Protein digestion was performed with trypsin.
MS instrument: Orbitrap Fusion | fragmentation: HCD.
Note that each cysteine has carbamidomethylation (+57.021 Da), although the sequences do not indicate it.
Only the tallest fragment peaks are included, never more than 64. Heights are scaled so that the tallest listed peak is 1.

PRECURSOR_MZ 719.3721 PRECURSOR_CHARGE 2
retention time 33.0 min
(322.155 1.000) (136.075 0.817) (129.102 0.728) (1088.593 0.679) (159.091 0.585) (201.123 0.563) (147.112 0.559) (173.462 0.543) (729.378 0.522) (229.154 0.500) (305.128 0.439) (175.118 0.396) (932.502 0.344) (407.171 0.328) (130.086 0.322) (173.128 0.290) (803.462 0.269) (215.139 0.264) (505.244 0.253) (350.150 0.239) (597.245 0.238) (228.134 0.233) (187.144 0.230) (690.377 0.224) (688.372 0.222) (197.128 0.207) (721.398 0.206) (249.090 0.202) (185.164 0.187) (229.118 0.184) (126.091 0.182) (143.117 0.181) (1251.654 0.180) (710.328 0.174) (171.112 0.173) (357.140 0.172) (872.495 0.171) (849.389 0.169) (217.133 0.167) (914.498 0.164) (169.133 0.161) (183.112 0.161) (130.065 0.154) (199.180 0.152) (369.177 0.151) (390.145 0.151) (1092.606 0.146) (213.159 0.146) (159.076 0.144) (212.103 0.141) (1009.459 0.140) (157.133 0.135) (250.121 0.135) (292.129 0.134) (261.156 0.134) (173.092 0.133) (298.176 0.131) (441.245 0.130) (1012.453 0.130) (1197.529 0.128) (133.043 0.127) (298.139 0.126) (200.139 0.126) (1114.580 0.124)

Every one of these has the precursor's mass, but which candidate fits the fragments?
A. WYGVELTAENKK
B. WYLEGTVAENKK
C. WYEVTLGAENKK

Option A, WYGVELTAENKK. Matches (b and y ions) = 8 for A, 4 for B and 4 for C.

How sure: secure, 99%
Annotated peaks: 322.155 = a2, 136.075 = imm Y, 129.102 = y1-H2O, 1088.593 = y10, 159.091 = imm W, 147.112 = y1, 932.502 = y8, 407.171 = b3, 130.086 = y1-NH3, 803.462 = y7, 350.150 = b2, 690.377 = y6, 1251.654 = y11, 914.498 = y8-H2O